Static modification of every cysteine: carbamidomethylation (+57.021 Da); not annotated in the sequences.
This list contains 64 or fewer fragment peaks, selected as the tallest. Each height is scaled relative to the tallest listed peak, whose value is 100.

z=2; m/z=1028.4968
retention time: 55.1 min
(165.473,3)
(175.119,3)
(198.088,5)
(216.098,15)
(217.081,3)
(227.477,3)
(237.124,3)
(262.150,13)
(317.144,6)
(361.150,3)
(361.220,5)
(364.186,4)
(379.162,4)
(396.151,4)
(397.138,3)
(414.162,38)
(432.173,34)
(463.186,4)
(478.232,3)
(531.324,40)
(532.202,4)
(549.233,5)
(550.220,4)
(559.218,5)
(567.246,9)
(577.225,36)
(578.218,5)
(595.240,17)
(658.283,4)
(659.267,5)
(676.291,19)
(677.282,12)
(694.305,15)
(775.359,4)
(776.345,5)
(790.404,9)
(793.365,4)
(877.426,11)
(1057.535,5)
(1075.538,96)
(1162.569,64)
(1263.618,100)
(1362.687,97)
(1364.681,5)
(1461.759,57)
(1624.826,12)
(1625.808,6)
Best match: DTNTYVVTSPTSGSDGLVSR
Est. probability: 99%
Modified residues: none
Calculated monoisotopic mass: 2054.9756 Da
Precursor mass error: +1.7 ppm
Explained intensity: 90%
Bonds covered: 12 of 19
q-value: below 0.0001
Species: Paracoccus denitrificans
Neutral mass: 2054.979 Da
Fragment assignments:
ion	m/z
y1	175.119
internal TN-H2O	198.088
internal TN	216.098
b2	217.081
y2	262.150
internal TNT	317.144
internal NTY-H2O	361.150
y3	361.220
internal TYV	364.186
internal NTY	379.162
b4-H2O	414.162
b4	432.173
internal NTYV	478.232
y5	531.324
b5-H2O	577.225
b5	595.240
b6-H2O	676.291
b6-NH3	677.282
b6	694.305
b7-H2O	775.359
b7-NH3	776.345
y8	790.404
b7	793.365
y11-H2O	1057.535
y11	1075.538
y12	1162.569
y13	1263.618
y14	1362.687
y15	1461.759
y16	1624.826

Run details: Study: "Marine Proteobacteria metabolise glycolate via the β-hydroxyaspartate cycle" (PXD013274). Source species: Paracoccus denitrificans PD1222. Sample details: strain: PD1222; material: cells; time: mid-exponential phase; extract: SDS lysate, tryptic peptides (SP3). Protease used: trypsin. Measurements were performed with Q Exactive as the instrument.